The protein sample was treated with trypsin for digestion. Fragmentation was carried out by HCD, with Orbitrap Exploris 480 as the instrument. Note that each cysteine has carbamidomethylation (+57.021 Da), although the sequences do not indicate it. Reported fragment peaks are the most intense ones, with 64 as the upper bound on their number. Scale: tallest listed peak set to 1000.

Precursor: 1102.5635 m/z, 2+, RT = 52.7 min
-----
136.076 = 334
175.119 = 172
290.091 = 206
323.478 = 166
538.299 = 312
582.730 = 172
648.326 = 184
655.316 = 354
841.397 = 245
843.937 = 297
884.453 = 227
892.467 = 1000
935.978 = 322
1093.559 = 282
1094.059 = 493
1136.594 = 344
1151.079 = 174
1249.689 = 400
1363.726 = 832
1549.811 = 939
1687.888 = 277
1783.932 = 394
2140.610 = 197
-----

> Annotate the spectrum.
imm Y 136.08
y1 175.12
y4 538.30
int. PHWNL 648.33
b6 655.32
b7 841.40
y14^2+ 843.94
y15^2+ 892.47
y16^2+ 935.98
prec-18^2+ 1093.56
prec-17^2+ 1094.06
y10 1136.59
y11 1249.69
y12 1363.73
y13 1549.81
y15 1783.93

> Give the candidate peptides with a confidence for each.
GIYSPHWNLNANSVIYVTR (prob. 99%)